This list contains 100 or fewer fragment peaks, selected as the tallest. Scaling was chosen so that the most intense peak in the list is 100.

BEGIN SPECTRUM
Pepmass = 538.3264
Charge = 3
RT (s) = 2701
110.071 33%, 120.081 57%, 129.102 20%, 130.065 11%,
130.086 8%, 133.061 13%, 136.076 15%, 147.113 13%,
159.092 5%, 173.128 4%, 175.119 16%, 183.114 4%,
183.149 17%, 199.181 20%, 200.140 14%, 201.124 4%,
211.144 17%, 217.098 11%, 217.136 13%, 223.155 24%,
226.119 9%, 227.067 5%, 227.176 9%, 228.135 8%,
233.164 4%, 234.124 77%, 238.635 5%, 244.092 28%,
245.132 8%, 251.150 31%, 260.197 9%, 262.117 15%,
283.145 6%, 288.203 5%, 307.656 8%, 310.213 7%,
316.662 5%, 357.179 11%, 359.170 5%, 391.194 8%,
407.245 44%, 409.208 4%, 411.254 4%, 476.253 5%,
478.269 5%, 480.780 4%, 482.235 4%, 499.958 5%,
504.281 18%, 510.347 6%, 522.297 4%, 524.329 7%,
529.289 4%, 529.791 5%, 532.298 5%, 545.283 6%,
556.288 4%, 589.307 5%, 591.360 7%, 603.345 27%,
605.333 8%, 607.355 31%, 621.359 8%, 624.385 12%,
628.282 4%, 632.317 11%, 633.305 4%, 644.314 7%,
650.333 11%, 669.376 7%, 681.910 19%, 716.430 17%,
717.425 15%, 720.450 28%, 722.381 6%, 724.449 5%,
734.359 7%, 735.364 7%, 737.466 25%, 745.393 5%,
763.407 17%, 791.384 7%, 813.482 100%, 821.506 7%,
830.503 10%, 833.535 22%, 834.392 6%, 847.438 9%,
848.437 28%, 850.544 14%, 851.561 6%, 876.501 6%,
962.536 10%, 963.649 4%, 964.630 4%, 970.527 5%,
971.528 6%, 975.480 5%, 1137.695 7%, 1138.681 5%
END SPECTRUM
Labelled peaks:
  147.113 y1 +K
  260.197 y2 +L
  510.347 y4 +HL
  624.385 y5 +N
  737.466 y6 +L
  850.544 y7 +L
  963.649 y8 +L
  1137.695 y10 +SS
  681.910 y12 2+ +PQ
  251.150 b2 +HL
  476.253 b4 +PQ
  238.635 b4 2+
  650.333 b6 +SS
  763.407 b7 +L
  876.501 b8 +L
  129.102 y1-H2O
  130.086 y1-NH3
  607.355 y5-NH3
  720.450 y6-NH3
  833.535 y7-NH3
  545.283 b5-H2O
  632.317 b6-H2O
  633.305 b6-NH3
  316.662 b6-H2O 2+
  745.393 b7-H2O
  223.155 a2
  110.071 Imm-H
Sequence: HLPQSSLLLNHLLK - 90%
Modifications: none; Theoretical neutral mass: 1611.9461 Da; Precursor mass error: +7.0 ppm; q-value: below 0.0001
Likely also present: DQRPFFPSLHVIR (3+, m/z 537.96): y1 175.119, b2 244.092, y2 288.203, y4 524.329, b5 644.314, y6 724.449, b6 791.384

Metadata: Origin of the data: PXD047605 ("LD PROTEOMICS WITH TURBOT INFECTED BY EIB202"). Sampled organism(s): Scophthalmus maximus. Recorded for this sample: material: liver lipid droplets; time: 48 hours post-injection; treatment: PBS injection (control). The proteins were cleaved with trypsin. Measured on Q Exactive HF (HCD).